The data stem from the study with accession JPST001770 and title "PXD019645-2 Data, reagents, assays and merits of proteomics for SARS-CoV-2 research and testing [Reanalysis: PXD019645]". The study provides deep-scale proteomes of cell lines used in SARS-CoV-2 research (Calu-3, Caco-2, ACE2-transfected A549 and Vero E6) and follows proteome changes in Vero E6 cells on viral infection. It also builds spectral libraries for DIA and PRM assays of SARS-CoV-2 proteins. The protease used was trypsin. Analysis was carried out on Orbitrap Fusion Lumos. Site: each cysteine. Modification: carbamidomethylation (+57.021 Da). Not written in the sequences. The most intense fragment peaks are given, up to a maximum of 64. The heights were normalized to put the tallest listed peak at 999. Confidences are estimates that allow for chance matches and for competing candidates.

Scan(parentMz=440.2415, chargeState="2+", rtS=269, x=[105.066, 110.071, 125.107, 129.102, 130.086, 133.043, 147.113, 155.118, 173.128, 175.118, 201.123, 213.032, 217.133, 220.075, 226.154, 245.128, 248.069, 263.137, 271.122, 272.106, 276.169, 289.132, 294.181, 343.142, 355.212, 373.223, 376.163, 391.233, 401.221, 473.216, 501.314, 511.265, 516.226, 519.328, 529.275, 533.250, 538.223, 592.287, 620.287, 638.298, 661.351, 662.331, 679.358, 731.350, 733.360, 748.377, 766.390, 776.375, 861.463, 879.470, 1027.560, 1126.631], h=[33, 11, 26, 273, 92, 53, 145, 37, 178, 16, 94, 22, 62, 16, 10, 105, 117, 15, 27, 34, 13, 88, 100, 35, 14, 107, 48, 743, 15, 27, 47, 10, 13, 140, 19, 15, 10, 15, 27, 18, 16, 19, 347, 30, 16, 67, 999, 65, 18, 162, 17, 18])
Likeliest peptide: LSCKPFK - 99%
Mods: only the fixed ones | Calculated mass: 878.4684 Da | Mass error: +0.0 ppm | Intensity explained: 87% | Bond coverage: 6 of 6 | Observed mass: 878.468 Da
Peaks accounted for: 147.11 (y1), 294.18 (y2), 391.23 (y3), 519.33 (y4), 679.36 (y5), 766.39 (y6), 201.12 (b2), 245.13 (b4(2+)), 129.10 (y1-H2O), 130.09 (y1-NH3), 276.17 (y2-H2O), 373.22 (y3-H2O), 501.31 (y4-H2O), 662.33 (y5-NH3), 748.38 (y6-H2O), 343.14 (b3-H2O), 173.13 (a2), 879.47 (parent), 220.08 (internal SC-CO), 226.15 (internal KP), 248.07 (internal SC), 289.13 (internal CK), 376.16 (internal SCK), 473.22 (internal SCKP), 533.25 (internal CKPF), 133.04 (C(cam) immonium)